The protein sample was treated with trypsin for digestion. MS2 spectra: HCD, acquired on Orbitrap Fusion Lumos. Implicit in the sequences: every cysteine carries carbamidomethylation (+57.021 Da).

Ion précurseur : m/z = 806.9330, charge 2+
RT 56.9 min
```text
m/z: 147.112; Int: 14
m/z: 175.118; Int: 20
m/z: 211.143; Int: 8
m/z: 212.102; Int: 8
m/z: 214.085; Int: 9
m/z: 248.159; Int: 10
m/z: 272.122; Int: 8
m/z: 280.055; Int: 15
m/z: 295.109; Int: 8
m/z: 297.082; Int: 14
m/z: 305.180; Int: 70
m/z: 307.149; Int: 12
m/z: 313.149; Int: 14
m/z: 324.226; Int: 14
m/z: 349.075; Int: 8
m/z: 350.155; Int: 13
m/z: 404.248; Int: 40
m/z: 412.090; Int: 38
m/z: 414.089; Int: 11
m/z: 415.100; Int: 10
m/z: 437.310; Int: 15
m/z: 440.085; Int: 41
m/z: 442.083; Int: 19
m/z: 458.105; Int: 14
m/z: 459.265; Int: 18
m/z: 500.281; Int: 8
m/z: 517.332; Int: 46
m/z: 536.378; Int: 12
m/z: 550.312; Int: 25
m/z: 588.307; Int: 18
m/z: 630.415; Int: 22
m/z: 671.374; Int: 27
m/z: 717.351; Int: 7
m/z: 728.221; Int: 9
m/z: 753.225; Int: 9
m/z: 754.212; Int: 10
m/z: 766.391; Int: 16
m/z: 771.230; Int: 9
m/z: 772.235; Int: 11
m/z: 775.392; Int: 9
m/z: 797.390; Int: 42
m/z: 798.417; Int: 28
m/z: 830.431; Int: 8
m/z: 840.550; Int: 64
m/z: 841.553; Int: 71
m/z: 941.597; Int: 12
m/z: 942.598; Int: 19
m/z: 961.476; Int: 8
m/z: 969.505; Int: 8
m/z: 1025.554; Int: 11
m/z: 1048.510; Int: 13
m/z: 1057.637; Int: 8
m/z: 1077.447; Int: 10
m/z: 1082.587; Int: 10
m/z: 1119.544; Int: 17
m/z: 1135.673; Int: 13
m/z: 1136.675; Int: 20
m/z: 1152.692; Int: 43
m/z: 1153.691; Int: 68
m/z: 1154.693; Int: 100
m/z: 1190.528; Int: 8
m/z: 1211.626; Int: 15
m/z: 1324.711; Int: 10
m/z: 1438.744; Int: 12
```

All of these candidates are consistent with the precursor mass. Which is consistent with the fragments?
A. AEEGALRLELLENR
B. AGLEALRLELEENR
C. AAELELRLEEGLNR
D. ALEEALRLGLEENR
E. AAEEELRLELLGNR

C, that is, AAELELRLEEGLNR. b and y ion matches: 5 for A, 3 for B, 12 for C, 6 for D and 6 for E.

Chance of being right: 99%
Assignments: 175.118 = y1; 272.122 = b3; 459.265 = y4; 550.312 = y9^2; 588.307 = y5; 671.374 = y11^2; 717.351 = y6; 798.417 = p-17^2; 830.431 = y7; 969.505 = y8-17; 1025.554 = b9; 1082.587 = y9-17; 1211.626 = b11; 1324.711 = b12; 1438.744 = b13